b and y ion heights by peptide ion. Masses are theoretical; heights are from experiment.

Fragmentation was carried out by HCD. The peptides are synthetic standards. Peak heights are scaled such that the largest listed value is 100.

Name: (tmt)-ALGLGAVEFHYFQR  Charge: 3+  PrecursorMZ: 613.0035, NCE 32
175.119 15 = y1
301.207 6 = b1
303.178 5 = y2
375.688 41 = y5²⁺
414.291 6 = b2
449.222 27 = y6²⁺
450.246 24 = y3
471.313 17 = b3
513.743 12 = y7²⁺
563.277 12 = y8²⁺
584.397 12 = b4
627.307 5 = y10²⁺
641.418 58 = b5
694.382 8 = b11²⁺
712.456 100 = b6
750.368 58 = y5
767.916 4 = b12²⁺
768.902 3 = y13²⁺
811.524 29 = b7
831.946 5 = b13²⁺
897.437 42 = y6
940.567 46 = b8
1026.479 41 = y7
1087.635 21 = b9
1125.548 8 = y8
1196.585 2 = y9
1253.606 3 = y10

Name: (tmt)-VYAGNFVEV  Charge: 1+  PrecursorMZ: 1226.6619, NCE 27
329.239 32 = b1
492.302 36 = b2
563.339 43 = b3
620.361 20 = b4
734.403 46 = b5
735.367 4 = y7
881.472 82 = b6
898.430 11 = y8
980.540 100 = b7
1109.583 72 = b8

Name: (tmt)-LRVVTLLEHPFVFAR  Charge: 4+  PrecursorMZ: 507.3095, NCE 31
175.119 5 = y1
246.156 2 = y2
250.181 2 = b2²⁺
368.711 98 = y6²⁺
393.224 16 = y3
399.774 1 = b5²⁺
430.941 22 = b9³⁺
437.240 3 = y7²⁺
456.316 7 = b6²⁺
463.292 2 = b10³⁺
492.293 48 = y4
499.355 1 = b2
512.315 5 = b11³⁺
512.858 18 = b7²⁺
545.338 4 = b12³⁺
577.379 100 = b8²⁺
594.361 1 = b13³⁺
639.361 39 = y5
645.908 56 = b9²⁺
665.369 2 = y11²⁺
736.414 43 = y6
873.473 1 = y7
911.624 3 = b6
1024.708 4 = b7
1153.751 37 = b8

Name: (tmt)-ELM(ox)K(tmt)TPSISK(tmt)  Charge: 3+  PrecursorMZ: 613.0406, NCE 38
359.213 60 = b1
376.276 25 = y1
380.742 5 = y5²⁺
463.308 50 = y2
472.297 27 = b2
488.799 12 = b4²⁺
539.323 35 = b5²⁺
576.392 22 = y3
609.895 22 = y7²⁺
619.332 5 = b3
631.365 8 = b7²⁺
663.424 15 = y4
683.412 5 = y8²⁺
687.907 2 = b8²⁺
731.423 5 = b9²⁺
739.954 8 = y9²⁺
760.477 100 = y5
861.524 12 = y6

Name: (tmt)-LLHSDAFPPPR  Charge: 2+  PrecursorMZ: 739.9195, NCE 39
175.119 22 = y1
272.172 4 = y2
343.254 79 = b1
369.224 15 = y3
398.232 18 = b5²⁺
433.750 36 = b6²⁺
456.338 50 = b2
466.277 68 = y4
507.285 17 = b7²⁺
555.811 5 = b8²⁺
593.397 17 = b3
613.346 8 = y5
680.429 8 = b4
684.383 100 = y6
795.456 57 = b5
799.410 12 = y7
866.493 23 = b6
886.442 27 = y8
1013.562 24 = b7
1023.501 46 = y9
1136.585 32 = y10

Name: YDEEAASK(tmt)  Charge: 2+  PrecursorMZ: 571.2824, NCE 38
279.098 55 = b2
376.276 36 = y1
408.140 19 = b3
463.308 100 = y2
534.345 97 = y3
537.183 5 = b4
605.382 79 = y4
608.220 1 = b5
734.425 25 = y5
863.467 11 = y6
978.494 5 = y7

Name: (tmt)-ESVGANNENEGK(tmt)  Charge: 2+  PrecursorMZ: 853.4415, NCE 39
359.213 74 = b1
376.276 43 = y1
433.297 100 = y2
446.245 87 = b2
545.313 55 = b3
562.340 24 = y3
602.335 34 = b4
673.372 30 = b5
676.383 43 = y4
787.415 42 = b6
901.458 25 = b7
919.468 27 = y6
1033.511 26 = y7
1161.570 41 = y9
1347.670 18 = y11

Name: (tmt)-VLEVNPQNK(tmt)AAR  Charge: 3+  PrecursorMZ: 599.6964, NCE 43
175.119 74 = y1
246.156 9 = y2
317.193 13 = y3
329.239 94 = b1
337.729 5 = y4²⁺
394.751 4 = y5²⁺
442.323 54 = b2
458.780 2 = y6²⁺
507.306 38 = y7²⁺
564.328 11 = y8²⁺
571.365 100 = b3
613.862 12 = y9²⁺
670.434 31 = b4
674.451 4 = y4
678.383 7 = y10²⁺
734.925 18 = y11²⁺
740.948 3 = b9²⁺
776.467 2 = b10²⁺
784.477 38 = b5
788.494 6 = y5
811.985 6 = b11²⁺
916.553 4 = y6
1009.588 2 = b7
1013.605 23 = y7
1123.631 1 = b8
1127.648 12 = y8
1226.717 6 = y9
1355.759 3 = y10
1468.843 3 = y11

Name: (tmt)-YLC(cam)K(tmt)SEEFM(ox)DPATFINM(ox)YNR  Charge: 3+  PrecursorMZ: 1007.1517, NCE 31
175.119 4 = y1
289.162 3 = y2
393.234 7 = b1
452.225 3 = y3
506.318 4 = b2
512.307 5 = b4²⁺
555.823 3 = b5²⁺
599.261 1 = y4
620.344 14 = b6²⁺
621.800 3 = y10²⁺
666.348 1 = b3
684.865 23 = b7²⁺
713.304 7 = y5
758.400 18 = b8²⁺
826.388 4 = y6
831.917 12 = b9²⁺
889.431 100 = b10²⁺
937.957 1 = b11²⁺
973.456 12 = y7
1023.999 5 = b13²⁺
1074.504 5 = y8
1097.534 4 = b14²⁺
1145.541 4 = y9
1154.076 4 = b15²⁺
1211.097 3 = b16²⁺
1242.594 55 = y10
1314.111 1 = y19²⁺
1357.620 5 = y11
1368.723 7 = b7
1423.168 1 = b19²⁺
1777.854 1 = b10

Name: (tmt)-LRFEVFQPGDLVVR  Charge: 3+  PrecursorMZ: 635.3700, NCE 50
175.119 100 = y1
250.181 37 = b2²⁺
274.187 18 = y2
323.716 7 = b3²⁺
343.254 27 = b1
373.256 12 = y3
388.237 73 = b4²⁺
437.771 14 = b5²⁺
486.340 74 = y4
499.355 11 = b2
511.305 14 = b6²⁺
575.335 15 = b7²⁺
646.424 6 = b3
652.372 2 = b9²⁺
658.388 21 = y6
703.377 1 = y12²⁺
709.885 5 = b10²⁺
755.441 32 = y7
775.466 41 = b4
865.496 4 = b13²⁺
874.535 15 = b5
883.500 3 = y8
1021.603 11 = b6
1030.568 3 = y9
1149.662 6 = b7
1418.763 4 = b10

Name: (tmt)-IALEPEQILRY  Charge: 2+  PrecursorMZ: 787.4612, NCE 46
338.182 6 = y2
343.254 55 = b1
414.291 74 = b2
451.266 6 = y3
527.375 47 = b3
564.350 5 = y4
656.418 100 = b4
692.409 17 = y5
753.471 4 = b5
821.452 2 = y6
882.513 23 = b6
918.504 41 = y7
1010.572 10 = b7
1047.547 2 = y8
1160.631 3 = y9
1231.668 8 = y10

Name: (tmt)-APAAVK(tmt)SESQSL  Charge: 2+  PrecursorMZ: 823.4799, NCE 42
132.102 2 = y1
219.134 3 = y2
301.207 100 = b1
398.260 8 = b2
469.297 18 = b3
498.834 9 = b6²⁺
540.334 36 = b4
542.350 6 = b7²⁺
606.871 12 = b8²⁺
639.403 19 = b5
650.387 7 = b9²⁺
714.417 7 = b10²⁺
757.933 2 = b11²⁺
1007.557 13 = y7
1106.625 4 = y8
1177.663 4 = y9
1248.700 3 = y10
1345.752 17 = y11

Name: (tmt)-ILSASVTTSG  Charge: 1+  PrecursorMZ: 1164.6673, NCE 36
163.071 1 = y2
264.119 1 = y3
343.254 100 = b1
456.338 66 = b2
543.370 73 = b3
614.407 53 = b4
701.440 84 = b5
800.508 16 = b6
901.556 11 = b7
1002.603 2 = b8

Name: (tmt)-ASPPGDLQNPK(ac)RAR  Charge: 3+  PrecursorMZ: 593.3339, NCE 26
175.119 3 = y1
301.207 3 = b1
335.211 2 = y5²⁺
388.239 6 = b2
392.233 1 = y6²⁺
512.804 100 = y8²⁺
570.318 2 = y9²⁺
695.881 3 = y12²⁺
739.397 3 = y13²⁺
754.393 20 = b6
802.441 2 = b13²⁺
867.477 1 = b7